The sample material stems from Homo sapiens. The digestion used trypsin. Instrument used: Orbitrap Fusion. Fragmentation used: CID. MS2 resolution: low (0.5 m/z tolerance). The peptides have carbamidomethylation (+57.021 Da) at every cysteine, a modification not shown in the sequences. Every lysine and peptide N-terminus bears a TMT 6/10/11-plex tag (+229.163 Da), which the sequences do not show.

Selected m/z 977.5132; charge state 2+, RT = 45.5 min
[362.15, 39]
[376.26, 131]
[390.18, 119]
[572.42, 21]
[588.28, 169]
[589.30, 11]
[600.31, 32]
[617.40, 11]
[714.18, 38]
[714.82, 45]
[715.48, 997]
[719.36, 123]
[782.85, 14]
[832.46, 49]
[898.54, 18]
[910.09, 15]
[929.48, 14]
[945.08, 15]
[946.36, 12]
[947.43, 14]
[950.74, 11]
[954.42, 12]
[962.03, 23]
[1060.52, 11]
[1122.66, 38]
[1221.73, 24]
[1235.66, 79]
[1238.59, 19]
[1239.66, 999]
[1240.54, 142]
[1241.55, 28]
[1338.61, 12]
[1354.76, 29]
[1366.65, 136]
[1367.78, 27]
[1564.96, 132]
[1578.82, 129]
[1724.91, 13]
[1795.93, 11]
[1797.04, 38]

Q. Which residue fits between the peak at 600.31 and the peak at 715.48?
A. Difference 115.17, in line with aspartate (D) (residue mass 115.03).

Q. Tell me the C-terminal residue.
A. K, lysine.

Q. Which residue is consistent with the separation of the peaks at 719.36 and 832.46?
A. It works out to 113.10, which fits leucine or isoleucine (L/I) (residue mass 113.08).

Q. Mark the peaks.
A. 376.26 -> y1 | 588.28 -> y3 | 719.36 -> y4 | 832.46 -> y5 | 1239.66 -> y8 | 1354.76 -> y9 | 1564.96 -> y11 | 390.18 -> b1 | 600.31 -> b3 | 715.48 -> b4 | 1122.66 -> b7 | 1235.66 -> b8 | 1366.65 -> b9 | 1578.82 -> b11 | 1221.73 -> y8-18 | 362.15 -> a1 | 572.42 -> a3 | 589.30 -> y3+i | 1240.54 -> y8+i | 1367.78 -> b9+i

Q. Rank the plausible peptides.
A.
1. CPLDPYFIMPDK - 99%

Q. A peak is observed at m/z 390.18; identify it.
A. m/z 390.18 is b1: the first residue (C), charge 1+.

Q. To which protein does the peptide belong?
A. DNA replication licensing factor MCM5 (MCM5, P33992), residues 207 to 218.